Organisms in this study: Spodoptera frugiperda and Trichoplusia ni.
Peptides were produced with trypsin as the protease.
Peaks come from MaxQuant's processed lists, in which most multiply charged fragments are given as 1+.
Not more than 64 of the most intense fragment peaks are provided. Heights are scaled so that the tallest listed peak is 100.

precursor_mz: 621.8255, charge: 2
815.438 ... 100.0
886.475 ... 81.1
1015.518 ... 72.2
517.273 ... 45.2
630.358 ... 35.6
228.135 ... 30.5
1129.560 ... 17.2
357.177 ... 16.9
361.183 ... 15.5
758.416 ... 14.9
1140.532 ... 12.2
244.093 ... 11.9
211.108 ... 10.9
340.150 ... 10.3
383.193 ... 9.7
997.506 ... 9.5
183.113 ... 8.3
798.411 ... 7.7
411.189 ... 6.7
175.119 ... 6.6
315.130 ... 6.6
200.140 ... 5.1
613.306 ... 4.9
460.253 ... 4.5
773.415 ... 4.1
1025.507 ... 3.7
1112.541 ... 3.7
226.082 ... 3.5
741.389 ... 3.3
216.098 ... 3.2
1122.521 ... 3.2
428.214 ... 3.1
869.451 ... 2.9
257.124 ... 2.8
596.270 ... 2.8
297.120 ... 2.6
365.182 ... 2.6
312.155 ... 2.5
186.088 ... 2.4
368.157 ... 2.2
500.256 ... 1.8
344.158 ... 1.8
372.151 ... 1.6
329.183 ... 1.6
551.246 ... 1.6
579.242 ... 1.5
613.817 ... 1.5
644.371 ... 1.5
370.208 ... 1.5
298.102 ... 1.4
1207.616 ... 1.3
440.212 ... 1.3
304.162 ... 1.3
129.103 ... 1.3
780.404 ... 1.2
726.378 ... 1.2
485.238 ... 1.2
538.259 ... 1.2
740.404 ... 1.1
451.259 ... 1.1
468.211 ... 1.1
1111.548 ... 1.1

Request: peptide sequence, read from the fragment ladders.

Since the precursor at m/z 621.8255 has charge 2+, its neutral mass is 1241.636 Da.

The y series goes from the C-terminus, and its starting value is water plus a proton (19.018):
y1 175.119: +156.101 = R
y2 304.162: +129.043 = E
y3 361.183: +57.021 = G
y4 460.253: +99.070 = V
y5 517.273: +57.020 = G
y6 630.358: +113.085 = L/I
y7 758.416: +128.058 = Q
y8 815.438: +57.022 = G
y9 886.475: +71.037 = A
y10 1015.518: +129.043 = E
y11 1129.560: +114.042 = N
Gap from the last y ion to MH+: 113.08 = L/I

b ladder (N-terminus first), start = proton (1.007):
b2 228.135: +227.128 = a mass that would fit A + R, or L/I + N, or Q + V
b3 357.177: +129.042 = E
b4 428.214: +71.037 = A
b5 485.238: +57.024 = G
b7 726.378: +241.140 = a mass that would fit L/I + Q

The assignment is LNEAGQLGVGER, and calculation gives its mass as 1241.636 Da. These steps cannot tell L from I.

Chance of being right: 99%
Peak assignments: y1 (175.119), y2 (304.162), y3 (361.183), y4 (460.253), y5 (517.273), y6 (630.358), y7 (758.416), y8 (815.438), y9 (886.475), y10 (1015.518), y11 (1129.560), b2 (228.135), b3 (357.177), b4 (428.214), b5 (485.238), b7 (726.378), y3-NH3 (344.158), y7-H2O (740.404), y7-NH3 (741.389), y8-NH3 (798.411), y9-NH3 (869.451), y10-H2O (997.506), y11-H2O (1111.548), y11-NH3 (1112.541), b2-NH3 (211.108), b3-NH3 (340.150), b4-NH3 (411.189), b5-NH3 (468.211), b6-NH3 (596.270), a2 (200.140), a3 (329.183), internal-GQ (186.088), internal-NE-CO (216.098), internal-NE-H2O (226.082), internal-NE (244.093), internal-AGQ (257.124), internal-NEA-H2O (297.120), internal-NEA (315.130), internal-AGQL (370.208), internal-NEAG (372.151)